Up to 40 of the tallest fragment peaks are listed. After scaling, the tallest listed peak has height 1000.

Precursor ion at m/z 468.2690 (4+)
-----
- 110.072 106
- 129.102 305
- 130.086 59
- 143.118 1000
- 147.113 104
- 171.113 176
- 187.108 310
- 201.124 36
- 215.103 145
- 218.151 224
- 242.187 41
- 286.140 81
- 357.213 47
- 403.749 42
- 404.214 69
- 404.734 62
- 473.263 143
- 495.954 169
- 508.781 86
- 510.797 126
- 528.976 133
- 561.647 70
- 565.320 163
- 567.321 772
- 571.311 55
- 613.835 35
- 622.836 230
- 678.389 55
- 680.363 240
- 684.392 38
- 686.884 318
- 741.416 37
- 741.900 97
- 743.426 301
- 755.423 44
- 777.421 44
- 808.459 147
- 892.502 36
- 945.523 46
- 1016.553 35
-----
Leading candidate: GLDVLKDIAHKLYGEAK, confident, 99%
Molecular formula: C85H140N22O25
Calculated mass: 1869.0360 Da
Error: +5.8 ppm
Intensity explained: 90%
Bonds covered: 13 of 16
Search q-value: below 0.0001
From protein: Putative arsenical pump-driving ATPase (arsA, Q6M0V5)
Position in protein: 319-335
Taxon: Methanococcus maripaludis
Measured neutral mass: 1869.047 Da
Order not shown by the fragments: G1-L2, L12-Y13, G14-E15
Interpreted peaks: 143.118 (a2), 567.321 (y15³⁺), 686.884 (y12²⁺), 187.108 (DV-CO internal), 129.102 (y1-H2O), 743.426 (y13²⁺), 680.363 (y6), 622.836 (y11²⁺), 218.151 (y2), 171.113 (b2), 495.954 (y13³⁺), 565.320 (y10²⁺), 808.459 (y7), 215.103 (DV internal), 473.263 (y8²⁺), 528.976 (y14³⁺), 110.072 (H immonium), 147.113 (y1), 508.781 (y9²⁺), 286.140 (b3), 404.214 (y4), 404.734 (y7²⁺), 130.086 (y1-NH3), 357.213 (LKD internal), 945.523 (y8), 242.187 (LK internal), 741.416 (b7), 201.124 (y2-NH3), 613.835 (y11-H2O²⁺), 1016.553 (y9)

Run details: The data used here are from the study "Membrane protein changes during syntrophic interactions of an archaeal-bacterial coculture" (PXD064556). Organisms in this study: Nitratidesulfovibrio vulgaris str. Hildenborough and Methanococcus maripaludis S2. Conditions of this sample: treatment: monoculture; material: whole cells; medium: CCMA medium, anaerobic, 37 °C; time: stationary phase. The proteins had been digested by trypsin. Fragmentation was carried out by HCD, with Orbitrap Exploris 480 as the instrument.